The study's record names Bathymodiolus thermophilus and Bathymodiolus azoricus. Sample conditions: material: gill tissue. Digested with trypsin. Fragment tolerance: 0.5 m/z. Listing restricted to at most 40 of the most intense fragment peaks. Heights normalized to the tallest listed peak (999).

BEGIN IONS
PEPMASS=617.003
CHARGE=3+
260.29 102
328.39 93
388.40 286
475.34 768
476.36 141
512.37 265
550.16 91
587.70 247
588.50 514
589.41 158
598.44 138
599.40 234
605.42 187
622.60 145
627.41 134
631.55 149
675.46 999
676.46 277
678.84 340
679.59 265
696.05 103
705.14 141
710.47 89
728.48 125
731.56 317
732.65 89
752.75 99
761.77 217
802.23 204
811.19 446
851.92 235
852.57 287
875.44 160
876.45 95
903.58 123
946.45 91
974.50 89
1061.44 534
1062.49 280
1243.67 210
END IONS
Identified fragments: 675.46 [y6], 475.34 [y4], 1061.44 [b10], 588.50 [y5], 811.19 [y15++], 678.84 [b13-H2O++], 731.56 [b14++], 388.40 [y3], 1062.49 [b10 13C], 676.46 [y6 13C], 512.37 [b5], 587.70 [b11++], 851.92 [b16++], 599.40 [a6], 761.77 [y14++], 1243.67 [b12-H2O], 802.23 [y15-H2O++], 875.44 [b8], 589.41 [y5 13C], 631.55 [b12++], 622.60 [b12-H2O++], 476.36 [y4 13C], 705.14 [y13++], 627.41 [b6], 728.48 [b7], 903.58 [y8], 696.05 [y13-H2O++], 260.29 [y2], 876.45 [b8 13C], 328.39 [b3], 946.45 [b9], 710.47 [b7-H2O], 974.50 [y9]
Rank 1: IDVLADTFADLSISQLK (99%)
Elemental formula: C83H137N19O28
Explained intensity: 88%
Cleavages seen: 15 of 16
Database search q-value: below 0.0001
Precursor neutral mass: 1847.987 Da
Order taken from the database: I1-D2